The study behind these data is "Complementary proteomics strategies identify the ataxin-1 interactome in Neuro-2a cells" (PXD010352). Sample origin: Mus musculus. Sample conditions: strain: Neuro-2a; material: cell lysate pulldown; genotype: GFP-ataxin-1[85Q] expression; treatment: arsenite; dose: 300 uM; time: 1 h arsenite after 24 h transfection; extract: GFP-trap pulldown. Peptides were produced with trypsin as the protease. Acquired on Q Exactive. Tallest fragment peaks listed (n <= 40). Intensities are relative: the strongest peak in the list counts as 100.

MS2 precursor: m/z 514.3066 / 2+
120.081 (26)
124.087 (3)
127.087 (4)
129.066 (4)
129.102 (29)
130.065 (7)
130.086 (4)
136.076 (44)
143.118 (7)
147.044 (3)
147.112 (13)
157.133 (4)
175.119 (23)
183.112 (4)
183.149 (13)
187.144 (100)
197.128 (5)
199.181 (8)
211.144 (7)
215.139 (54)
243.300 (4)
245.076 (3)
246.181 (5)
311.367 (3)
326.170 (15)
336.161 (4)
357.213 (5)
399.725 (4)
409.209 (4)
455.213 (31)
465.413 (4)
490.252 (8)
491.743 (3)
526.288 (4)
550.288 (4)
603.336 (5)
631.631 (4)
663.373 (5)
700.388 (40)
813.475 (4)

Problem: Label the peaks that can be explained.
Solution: 147.11 [y(1) +K], 246.18 [y(2) +V], 490.25 [y(4) +DE], 603.34 [y(5) +L], 700.39 [y(6) +P], 813.48 [y(7) +I], 215.14 [b(2) +TL], 129.10 [y(1)-H2O], 130.09 [y(1)-NH3], 357.21 [y(3)-H2O], 197.13 [b(2)-H2O], 187.14 [a(2)], 183.15 [internal IP-CO], 211.14 [internal IP], 245.08 [internal DE], 326.17 [internal PLD], 455.21 [internal PLDE]

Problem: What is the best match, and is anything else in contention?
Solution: {"TLIPLDEVK": "99%"}

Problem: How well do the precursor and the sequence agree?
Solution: theoretical_mz=514.3053; error=+2.5 ppm.

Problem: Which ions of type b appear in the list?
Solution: b2.